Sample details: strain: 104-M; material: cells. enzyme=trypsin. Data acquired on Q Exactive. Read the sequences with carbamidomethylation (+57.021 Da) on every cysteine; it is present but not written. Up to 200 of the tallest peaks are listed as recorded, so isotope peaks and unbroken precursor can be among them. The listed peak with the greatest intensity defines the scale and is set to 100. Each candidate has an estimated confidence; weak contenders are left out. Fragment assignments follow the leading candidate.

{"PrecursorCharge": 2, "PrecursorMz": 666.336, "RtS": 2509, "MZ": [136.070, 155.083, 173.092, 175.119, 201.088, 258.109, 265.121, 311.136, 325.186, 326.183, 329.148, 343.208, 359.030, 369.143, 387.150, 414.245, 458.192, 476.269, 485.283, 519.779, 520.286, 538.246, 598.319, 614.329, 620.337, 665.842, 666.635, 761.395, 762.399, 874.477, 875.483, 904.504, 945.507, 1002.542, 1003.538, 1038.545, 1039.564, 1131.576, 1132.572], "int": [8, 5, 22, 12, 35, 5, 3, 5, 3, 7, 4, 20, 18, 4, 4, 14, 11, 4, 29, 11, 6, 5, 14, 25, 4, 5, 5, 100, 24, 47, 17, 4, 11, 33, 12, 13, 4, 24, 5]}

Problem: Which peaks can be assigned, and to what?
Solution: 175.12 y1 +R, 343.21 y3 +PA, 414.25 y4 +A, 485.28 y5 +A, 614.33 y6 +E, 761.40 y7 +F, 874.48 y8 +I, 945.51 y9 +A, 1002.54 y10 +G, 1131.58 y11 +E, 201.09 b2 +AE, 387.15 b4 +EG, 458.19 b5 +A, 326.18 y3-NH3, 369.14 b4-H2O, 173.09 a2, 258.11 internal EGA, 762.40 y7 M+1, 875.48 y8 M+1, 1003.54 y10 M+1, 1132.57 y11 M+1

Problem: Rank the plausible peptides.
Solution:
- AEEGAIFEAAPAR - near certain

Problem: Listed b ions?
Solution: b2, b4 and b5.

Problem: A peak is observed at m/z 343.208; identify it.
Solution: The ion y3 accounts for m/z 343.208: the last 3 residues (PAR), charge 1+.

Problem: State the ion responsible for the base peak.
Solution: The ion at m/z 761.395 is y7, corresponding to the last 7 residues (FEAAPAR), charge 1+.

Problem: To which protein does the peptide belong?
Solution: ATP synthase beta subunit/transription termination factor rho (BruAb1_1518, Q57BY8), residues 213 to 225.